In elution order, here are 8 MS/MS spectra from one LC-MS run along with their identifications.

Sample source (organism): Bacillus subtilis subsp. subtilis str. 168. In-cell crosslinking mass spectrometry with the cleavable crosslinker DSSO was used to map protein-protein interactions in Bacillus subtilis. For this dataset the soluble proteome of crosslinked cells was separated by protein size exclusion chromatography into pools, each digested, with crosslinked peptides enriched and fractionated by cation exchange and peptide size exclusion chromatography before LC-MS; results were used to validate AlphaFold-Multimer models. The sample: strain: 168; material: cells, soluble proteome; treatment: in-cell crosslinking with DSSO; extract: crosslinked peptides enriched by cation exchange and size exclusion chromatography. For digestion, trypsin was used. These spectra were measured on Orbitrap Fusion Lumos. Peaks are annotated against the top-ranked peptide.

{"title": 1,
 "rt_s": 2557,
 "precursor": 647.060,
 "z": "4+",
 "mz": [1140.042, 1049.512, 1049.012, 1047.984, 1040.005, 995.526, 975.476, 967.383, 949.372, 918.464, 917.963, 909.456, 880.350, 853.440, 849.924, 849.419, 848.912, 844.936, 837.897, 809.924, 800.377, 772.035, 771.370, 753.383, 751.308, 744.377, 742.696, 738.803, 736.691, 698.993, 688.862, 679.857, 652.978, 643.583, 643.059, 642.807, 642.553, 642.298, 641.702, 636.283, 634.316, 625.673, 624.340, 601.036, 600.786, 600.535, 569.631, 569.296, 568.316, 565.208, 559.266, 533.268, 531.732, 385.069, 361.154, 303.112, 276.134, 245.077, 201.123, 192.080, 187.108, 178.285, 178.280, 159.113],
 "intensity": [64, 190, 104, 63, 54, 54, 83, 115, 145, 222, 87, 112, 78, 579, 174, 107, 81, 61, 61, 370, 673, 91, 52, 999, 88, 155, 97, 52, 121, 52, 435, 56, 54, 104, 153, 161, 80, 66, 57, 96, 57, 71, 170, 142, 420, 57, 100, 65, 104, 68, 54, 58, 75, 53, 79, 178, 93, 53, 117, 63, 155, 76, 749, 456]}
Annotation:
| m/z | ion |
|---|---|
| 753.383 | y12++ |
| 800.377 | y19+++ |
| 853.440 | y14++ |
| 159.113 | a2 |
| 688.862 | y11++ |
| 809.924 | y13++ |
| 1049.512 | y17++ isotope |
| 303.112 | int(C[+71.0371]Q) |
| 624.340 | y10++ |
| 642.807 | precursor-NH3++++ |
| 744.377 | y12-H2O++ |
| 187.108 | b2 |
| 643.059 | precursor-NH3++++ isotope |
| 949.372 | b8-H2O |
| 201.123 | int(SL) |
| 967.383 | b8 |
| 909.456 | y15-NH3++ |
| 1049.012 | y17++ |
| 569.631 | y14+++ isotope |
| 636.283 | b5 |
| 276.134 | int(QF) |
| 751.308 | b6 |
| 917.963 | y15++ |
| 975.476 | y16++ |
| 642.553 | precursor-H2O++++ |
| 361.154 | b3 |
| 880.350 | b7 |
| 565.208 | int(C[+71.0371]QFD) |
| 569.296 | y14+++ |
| 844.936 | y14-NH3++ |
| 600.535 | y19++++ |
| 679.857 | y11-H2O++ |
| 1040.005 | y17-H2O++ |
| 245.077 | int(DE) |
Sequence: SVC[+71.0371]QFDESLEENEYRPLKAEK
Assignment confidence: fairly confident

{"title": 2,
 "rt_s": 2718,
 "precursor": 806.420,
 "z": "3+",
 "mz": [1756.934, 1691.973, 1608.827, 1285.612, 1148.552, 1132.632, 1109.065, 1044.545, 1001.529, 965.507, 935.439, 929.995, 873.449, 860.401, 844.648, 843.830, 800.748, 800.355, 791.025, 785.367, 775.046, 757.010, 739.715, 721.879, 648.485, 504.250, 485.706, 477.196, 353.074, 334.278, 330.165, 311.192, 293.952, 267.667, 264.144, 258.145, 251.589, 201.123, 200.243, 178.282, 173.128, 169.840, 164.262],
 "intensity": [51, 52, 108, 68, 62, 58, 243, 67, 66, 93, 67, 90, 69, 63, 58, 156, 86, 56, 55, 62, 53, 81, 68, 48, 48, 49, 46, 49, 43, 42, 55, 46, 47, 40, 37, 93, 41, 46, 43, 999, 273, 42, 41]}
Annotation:
| m/z | ion |
|---|---|
| 173.128 | a2 |
| 1109.065 | y20++ |
| 1608.827 | y14 |
| 965.507 | y17++ |
| 929.995 | y16++ |
| 800.748 | precursor-NH3+++ |
| 873.449 | y15++ |
| 1285.612 | y11 |
| 739.715 | y20+++ |
| 1044.545 | y19++ |
| 935.439 | y8 |
| 1148.552 | y10 |
| 1132.632 | b11 |
| 330.165 | b3 |
| 201.123 | b2 |
Sequence: TVESAALHPLIHVNTSDLSEQR
Assignment confidence: fairly confident

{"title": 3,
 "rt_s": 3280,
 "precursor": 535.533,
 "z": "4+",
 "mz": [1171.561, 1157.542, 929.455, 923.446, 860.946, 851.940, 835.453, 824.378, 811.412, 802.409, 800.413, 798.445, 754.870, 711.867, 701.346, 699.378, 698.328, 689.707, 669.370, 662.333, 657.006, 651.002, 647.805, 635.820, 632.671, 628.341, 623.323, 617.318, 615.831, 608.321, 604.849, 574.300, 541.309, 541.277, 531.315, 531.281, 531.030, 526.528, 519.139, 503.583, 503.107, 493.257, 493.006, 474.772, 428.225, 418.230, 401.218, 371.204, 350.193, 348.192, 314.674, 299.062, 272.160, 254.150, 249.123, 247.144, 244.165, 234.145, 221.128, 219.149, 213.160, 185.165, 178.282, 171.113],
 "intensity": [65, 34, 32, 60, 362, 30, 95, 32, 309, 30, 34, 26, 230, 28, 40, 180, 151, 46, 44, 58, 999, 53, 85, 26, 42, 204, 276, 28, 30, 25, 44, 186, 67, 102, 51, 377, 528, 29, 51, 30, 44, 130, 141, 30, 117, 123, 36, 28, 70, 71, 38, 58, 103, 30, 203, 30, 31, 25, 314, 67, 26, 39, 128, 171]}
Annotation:
| m/z | ion |
|---|---|
| 657.006 | y18+++ |
| 531.030 | precursor-H2O++++ |
| 531.281 | precursor-NH3++++ |
| 860.946 | y16++ |
| 221.128 | int(TF-CO) |
| 811.412 | y15++ |
| 623.323 | y17+++ |
| 754.870 | y14++ |
| 628.341 | y6 |
| 249.123 | int(TF) |
| 574.300 | y16+++ |
| 699.378 | y7 |
| 171.113 | b2 |
| 698.328 | y13++ |
| 493.006 | y18++++ |
| 493.257 | y18++++ isotope |
| 428.225 | y4 |
| 272.160 | b3 |
| 541.277 | y15+++ |
| 647.805 | y12++ |
| 348.192 | int(TFV) |
| 350.193 | y7++ |
| 541.309 | y5 |
| 219.149 | int(FV-CO) |
| 662.333 | b12-H2O++ |
| 185.165 | int(VI-CO) |
| 314.674 | y6++ |
| 401.218 | b4-H2O |
| 1157.542 | y11 |
| 244.165 | a3 |
| 851.940 | y16-H2O++ |
| 802.409 | y15-H2O++ |
| 503.583 | y14+++ |
| 247.144 | int(FV) |
| 254.150 | b3-H2O |
| 711.867 | b13-H2O++ |
| 371.204 | y3 |
| 213.160 | int(VI) |
| 798.445 | y8 |
| 234.145 | y2 |
Sequence: GITFVIITHDDEVASIGHSK
Assignment confidence: confident

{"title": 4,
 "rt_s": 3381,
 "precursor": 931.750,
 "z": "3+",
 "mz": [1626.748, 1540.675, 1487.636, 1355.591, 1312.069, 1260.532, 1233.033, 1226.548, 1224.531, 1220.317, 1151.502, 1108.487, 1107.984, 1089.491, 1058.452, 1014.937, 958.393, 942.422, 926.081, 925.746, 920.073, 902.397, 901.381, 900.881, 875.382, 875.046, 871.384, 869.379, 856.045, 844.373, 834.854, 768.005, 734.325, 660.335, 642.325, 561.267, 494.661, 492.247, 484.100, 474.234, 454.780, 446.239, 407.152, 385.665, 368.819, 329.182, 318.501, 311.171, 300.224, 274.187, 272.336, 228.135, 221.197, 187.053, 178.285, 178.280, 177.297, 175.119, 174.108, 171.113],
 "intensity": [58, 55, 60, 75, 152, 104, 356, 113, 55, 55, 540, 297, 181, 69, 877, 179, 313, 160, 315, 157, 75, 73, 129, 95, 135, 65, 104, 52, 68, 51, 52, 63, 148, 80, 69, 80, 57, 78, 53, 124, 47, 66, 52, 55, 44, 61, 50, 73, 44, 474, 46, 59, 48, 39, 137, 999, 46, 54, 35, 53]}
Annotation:
| m/z | ion |
|---|---|
| 1058.452 | y19++ |
| 1151.502 | y21++ |
| 274.187 | y2 |
| 1233.033 | y22++ |
| 926.081 | precursor-NH3+++ |
| 958.393 | y17++ |
| 1108.487 | y20++ isotope |
| 1107.984 | y20++ |
| 1014.937 | y18++ |
| 942.422 | y9 |
| 925.746 | precursor-H2O+++ |
| 1312.069 | y24++ |
| 734.325 | y7 |
| 875.382 | y24+++ isotope |
| 901.381 | y16++ isotope |
| 474.234 | b5-H2O |
| 1226.548 | y11 |
| 1260.532 | b24++ |
| 871.384 | y8 |
| 900.881 | y16++ |
| 660.335 | b7-H2O |
| 561.267 | b6-H2O |
| 492.247 | b5 |
| 1355.591 | y12 |
| 311.171 | b4-H2O |
| 1089.491 | y10 |
| 856.045 | y23+++ |
| 446.239 | y4 |
| 875.046 | y24+++ |
| 329.182 | b4 |
| 228.135 | b3 |
| 1224.531 | y22-NH3++ |
| 175.119 | y1 |
| 171.113 | b2 |
| 834.854 | y15-NH3++ |
| 844.373 | b16-NH3++ |
Sequence: GLGTYSVSIDDQAMEHFAHGC[+71.0371]GGDVR
Assignment confidence: fairly confident

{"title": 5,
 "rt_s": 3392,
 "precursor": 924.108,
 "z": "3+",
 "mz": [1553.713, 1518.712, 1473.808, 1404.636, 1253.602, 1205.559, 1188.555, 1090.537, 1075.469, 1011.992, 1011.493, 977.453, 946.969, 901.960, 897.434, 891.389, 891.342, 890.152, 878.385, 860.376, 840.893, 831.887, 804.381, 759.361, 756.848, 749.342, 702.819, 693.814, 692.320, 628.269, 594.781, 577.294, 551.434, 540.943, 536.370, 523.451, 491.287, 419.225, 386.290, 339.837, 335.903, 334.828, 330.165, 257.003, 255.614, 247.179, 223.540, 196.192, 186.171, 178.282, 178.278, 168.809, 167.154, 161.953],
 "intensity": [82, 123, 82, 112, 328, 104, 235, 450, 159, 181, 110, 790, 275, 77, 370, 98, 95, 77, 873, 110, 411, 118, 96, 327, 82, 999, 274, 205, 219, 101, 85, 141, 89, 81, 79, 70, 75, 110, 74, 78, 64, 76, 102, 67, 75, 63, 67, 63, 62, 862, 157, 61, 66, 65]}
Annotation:
| m/z | ion |
|---|---|
| 749.342 | y9 |
| 878.385 | y10 |
| 977.453 | y11 |
| 1090.537 | y12 |
| 840.893 | b15++ |
| 897.434 | b16++ |
| 1253.602 | y13 |
| 759.361 | b14++ |
| 946.969 | b17++ |
| 702.819 | b13++ |
| 1188.555 | b11 |
| 692.320 | y8 |
| 693.814 | b13-H2O++ |
| 1011.992 | b18++ isotope |
| 1075.469 | b10 |
| 577.294 | y7 |
| 831.887 | b15-H2O++ |
| 1404.636 | b13 |
| 860.376 | y10-H2O |
| 419.225 | y5 |
| 1011.493 | b18++ |
| 330.165 | int(ISE) |
| 891.389 | b8 |
| 594.781 | b11++ |
Sequence: LADC[+71.0371]SSKDPSISELYIVEGDSAGGSAK
Assignment confidence: fairly confident

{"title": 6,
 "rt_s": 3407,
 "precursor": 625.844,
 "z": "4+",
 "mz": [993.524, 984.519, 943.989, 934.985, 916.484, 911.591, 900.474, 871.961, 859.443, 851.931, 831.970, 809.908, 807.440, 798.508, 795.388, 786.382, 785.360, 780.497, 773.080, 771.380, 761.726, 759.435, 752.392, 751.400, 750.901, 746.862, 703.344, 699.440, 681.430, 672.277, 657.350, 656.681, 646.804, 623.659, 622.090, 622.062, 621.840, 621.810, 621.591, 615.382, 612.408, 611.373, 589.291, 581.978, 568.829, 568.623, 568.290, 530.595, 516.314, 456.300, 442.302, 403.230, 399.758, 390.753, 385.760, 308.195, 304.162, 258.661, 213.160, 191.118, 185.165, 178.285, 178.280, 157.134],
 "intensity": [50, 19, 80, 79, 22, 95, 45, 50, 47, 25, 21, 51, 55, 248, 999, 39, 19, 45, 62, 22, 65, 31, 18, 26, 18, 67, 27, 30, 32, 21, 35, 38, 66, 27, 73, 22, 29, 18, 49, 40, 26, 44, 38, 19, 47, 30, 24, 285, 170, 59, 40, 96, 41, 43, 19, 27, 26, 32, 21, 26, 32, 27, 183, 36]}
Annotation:
| m/z | ion |
|---|---|
| 795.388 | y14++ |
| 530.595 | y14+++ |
| 798.508 | b8 |
| 911.591 | b9 |
| 622.090 | precursor-NH3++++ 2nd isotope |
| 746.862 | y13++ |
| 646.804 | y11++ |
| 456.300 | b9++ |
| 621.591 | precursor-NH3++++ |
| 780.497 | b8-H2O |
| 390.753 | b8-H2O++ |
| 399.758 | b8++ |
| 442.302 | int(KVTI) |
| 786.382 | y14-H2O++ |
| 589.291 | y10++ |
| 681.430 | b7-H2O |
| 185.165 | int(VI-CO) |
| 568.623 | y15+++ isotope |
| 699.440 | b7 |
| 621.840 | precursor-NH3++++ isotope |
| 703.344 | y12++ |
| 612.408 | b6 |
| 851.931 | y15++ |
| 568.290 | y15+++ |
| 213.160 | int(VI) |
Sequence: GKVTIISVIPSIDTGVC[+71.0371]DAQTRR
Assignment confidence: fairly confident

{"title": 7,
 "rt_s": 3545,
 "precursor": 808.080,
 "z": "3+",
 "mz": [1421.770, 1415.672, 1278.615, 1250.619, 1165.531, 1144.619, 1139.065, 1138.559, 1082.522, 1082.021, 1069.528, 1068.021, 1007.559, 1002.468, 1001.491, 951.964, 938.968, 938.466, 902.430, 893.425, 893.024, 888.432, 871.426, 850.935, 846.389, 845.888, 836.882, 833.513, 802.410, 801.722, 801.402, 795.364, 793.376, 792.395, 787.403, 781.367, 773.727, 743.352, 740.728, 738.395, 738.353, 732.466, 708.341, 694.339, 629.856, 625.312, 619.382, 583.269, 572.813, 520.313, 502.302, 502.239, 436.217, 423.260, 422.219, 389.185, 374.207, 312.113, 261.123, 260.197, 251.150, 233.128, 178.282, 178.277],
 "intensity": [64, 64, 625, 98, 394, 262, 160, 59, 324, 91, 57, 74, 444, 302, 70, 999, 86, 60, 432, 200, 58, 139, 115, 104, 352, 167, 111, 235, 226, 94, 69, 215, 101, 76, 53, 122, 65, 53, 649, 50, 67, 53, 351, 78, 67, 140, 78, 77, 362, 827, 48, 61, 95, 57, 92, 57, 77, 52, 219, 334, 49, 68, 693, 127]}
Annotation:
| m/z | ion |
|---|---|
| 951.964 | b16++ |
| 520.313 | y4 |
| 740.728 | y18+++ |
| 1278.615 | b11 |
| 1007.559 | y8 |
| 902.430 | b15++ |
| 1165.531 | b10 |
| 572.813 | y9++ |
| 708.341 | b12++ |
| 260.197 | y2 |
| 1002.468 | b9 |
| 1144.619 | y9 |
| 833.513 | y7 |
| 802.410 | precursor-NH3+++ |
| 261.123 | int(PY) |
| 795.364 | b13++ |
| 893.425 | b15-H2O++ |
| 845.888 | b14++ |
| 871.426 | b8 |
| 836.882 | b14-H2O++ |
| 1250.619 | a11 |
| 436.217 | b8++ |
| 1082.021 | b18++ |
| 938.968 | y15-NH3++ |
| 619.382 | y5 |
| 374.207 | int(PYI) |
| 583.269 | b10++ |
| 233.128 | int(PY-CO) |
| 1415.672 | b12 |
| 1138.559 | b19++ |
| 423.260 | y3 |
| 389.185 | int(C[+71.0371]TL) |
| 732.466 | y6 |
| 312.113 | int(HC[+71.0371]) |
| 251.150 | int(IH) |
| 502.302 | y4-H2O |
Sequence: SDIGRENVMYIHC[+71.0371]TLVPYIK
Assignment confidence: fairly confident

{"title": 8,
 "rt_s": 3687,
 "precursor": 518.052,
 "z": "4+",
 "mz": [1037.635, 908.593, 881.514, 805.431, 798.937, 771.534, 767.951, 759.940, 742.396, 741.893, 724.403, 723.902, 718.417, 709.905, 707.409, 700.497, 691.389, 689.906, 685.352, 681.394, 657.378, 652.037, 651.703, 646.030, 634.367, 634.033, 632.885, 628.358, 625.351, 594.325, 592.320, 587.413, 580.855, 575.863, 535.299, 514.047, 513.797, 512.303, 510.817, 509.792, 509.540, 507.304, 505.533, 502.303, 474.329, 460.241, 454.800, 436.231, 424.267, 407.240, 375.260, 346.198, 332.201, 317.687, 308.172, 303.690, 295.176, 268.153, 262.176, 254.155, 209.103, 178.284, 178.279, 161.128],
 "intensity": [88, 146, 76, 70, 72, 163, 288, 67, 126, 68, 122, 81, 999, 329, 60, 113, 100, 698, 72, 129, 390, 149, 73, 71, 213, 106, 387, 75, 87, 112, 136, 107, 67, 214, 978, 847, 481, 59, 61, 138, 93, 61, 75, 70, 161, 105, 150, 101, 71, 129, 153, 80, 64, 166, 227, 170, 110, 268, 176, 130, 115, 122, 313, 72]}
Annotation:
| m/z | ion |
|---|---|
| 535.299 | b5 |
| 514.047 | precursor-NH3++++ isotope |
| 513.797 | precursor-NH3++++ |
| 657.378 | y18+++ |
| 767.951 | y14++ |
| 268.153 | b5++ |
| 308.172 | b3 |
| 407.240 | b4 |
| 436.231 | int(AHVQ) |
| 881.514 | y16++ |
| 507.304 | a5 |
| 512.303 | y14+++ |
Sequence: VAHVQIGNNLEHALLVLTK
Assignment confidence: fairly confident